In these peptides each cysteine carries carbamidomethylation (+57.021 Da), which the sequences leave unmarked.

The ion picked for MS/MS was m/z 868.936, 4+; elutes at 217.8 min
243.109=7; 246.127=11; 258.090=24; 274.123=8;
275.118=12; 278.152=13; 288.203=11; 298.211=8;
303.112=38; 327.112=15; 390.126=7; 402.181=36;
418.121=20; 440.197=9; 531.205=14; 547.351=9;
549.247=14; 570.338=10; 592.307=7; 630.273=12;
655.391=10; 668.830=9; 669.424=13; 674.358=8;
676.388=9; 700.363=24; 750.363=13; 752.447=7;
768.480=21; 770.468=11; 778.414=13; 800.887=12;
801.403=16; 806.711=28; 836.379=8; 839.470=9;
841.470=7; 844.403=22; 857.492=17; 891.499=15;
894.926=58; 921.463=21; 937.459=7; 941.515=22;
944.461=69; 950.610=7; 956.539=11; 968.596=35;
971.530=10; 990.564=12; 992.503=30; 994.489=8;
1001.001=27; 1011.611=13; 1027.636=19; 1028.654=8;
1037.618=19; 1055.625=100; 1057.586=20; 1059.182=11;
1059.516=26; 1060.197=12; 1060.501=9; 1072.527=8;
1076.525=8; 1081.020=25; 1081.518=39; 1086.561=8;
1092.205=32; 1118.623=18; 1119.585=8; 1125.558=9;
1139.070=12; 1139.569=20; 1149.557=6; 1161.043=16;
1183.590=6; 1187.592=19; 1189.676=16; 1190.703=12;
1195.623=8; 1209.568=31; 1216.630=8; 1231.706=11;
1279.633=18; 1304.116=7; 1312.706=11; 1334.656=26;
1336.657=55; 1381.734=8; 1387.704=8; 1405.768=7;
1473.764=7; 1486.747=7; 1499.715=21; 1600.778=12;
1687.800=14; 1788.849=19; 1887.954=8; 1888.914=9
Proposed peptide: VVVSNRLVTSPCCIVTSTYGWTANMERIMK
Confidence: almost certain, 99%
Mods: only the fixed ones
Molecular formula: C149H246N42O45S4
Calculated mass: 3471.7135 Da
Backbone bonds with an ion: 20 of 29
Protein: Heat shock protein HSP 90-alpha (HSP90AA1, P07900)
Residues: 586-615
Measured neutral mass: 3471.715 Da
Explained peaks: {"1055.625": "b10", "944.461": "y16++", "894.926": "y15++", "1336.657": "y11", "1081.518": "y18++ isotope", "968.596": "b9", "1092.205": "y28+++", "1209.568": "y20++", "992.503": "y8", "806.711": "y20+++", "1001.001": "y17++", "1059.516": "y27+++ isotope", "1081.020": "y18++", "258.090": "int. PC", "844.403": "y14++", "921.463": "y7", "768.480": "b7", "1499.715": "y12", "418.121": "int. PCC", "1037.618": "b10-H2O", "1788.849": "y15", "1027.636": "a10", "1279.633": "y10", "1161.043": "y19++", "531.205": "int. PCCI", "1687.800": "y14", "750.363": "y12++", "278.152": "y2", "630.273": "int. PCCIV", "800.887": "y13++", "1600.778": "y13", "1312.706": "b12", "246.127": "int. CI-CO", "1059.182": "y27+++", "655.391": "b6", "668.830": "y11++", "676.388": "y5", "274.123": "int. CI", "1076.525": "y9-NH3", "298.211": "b3"}

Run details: The analysed material came from Homo sapiens. The sample: material: high-grade serous ovarian tumour tissue; clinical group: high-grade serous ovarian cancer. Peptides were produced with trypsin as the protease. The technique used to fragment the peptides was HCD.